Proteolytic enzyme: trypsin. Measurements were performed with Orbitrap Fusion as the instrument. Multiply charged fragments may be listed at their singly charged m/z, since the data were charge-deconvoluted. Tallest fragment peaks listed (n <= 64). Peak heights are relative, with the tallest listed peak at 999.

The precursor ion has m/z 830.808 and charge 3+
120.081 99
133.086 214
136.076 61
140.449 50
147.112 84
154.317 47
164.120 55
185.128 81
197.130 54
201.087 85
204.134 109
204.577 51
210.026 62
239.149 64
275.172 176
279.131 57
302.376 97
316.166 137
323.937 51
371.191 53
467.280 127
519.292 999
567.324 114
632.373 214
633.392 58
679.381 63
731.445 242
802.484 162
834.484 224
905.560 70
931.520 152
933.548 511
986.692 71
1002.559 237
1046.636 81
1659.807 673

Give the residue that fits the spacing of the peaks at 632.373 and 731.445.
Gap of 99.072 observed, consistent with residue mass 99.068 for valine (V).

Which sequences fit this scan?
VRPVDGPLVIGGSGALAEAVLPFAGK
Chance of being right: 99%

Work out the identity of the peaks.
y1 +K 147.112
y2 +G 204.134
y3 +A 275.172
y5 +PF 519.292
y6 +L 632.373
y7 +V 731.445
y8 +A 802.484
y9 +E 931.520
y10 +A 1002.559
b5 567.324
b8 +GPL 834.484
b9 +V 933.548
b9++ 467.280
b10 +I 1046.636
b2-NH3 239.149
b2-NH3++ 120.081
b15-H2O++ 679.381
a9 905.560
internal-AL 185.128
internal-PV 197.130
internal-AE 201.087
internal-PFA 316.166
internal-AEAV 371.191

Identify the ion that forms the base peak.
The peak at m/z 519.292 is the ion y5, which here means the last 5 residues (PFAGK), charge 1+.

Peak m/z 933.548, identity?
The peak at m/z 933.548 is assigned to b9, which represents the first 9 residues (VRPVDGPLV), charge 1+.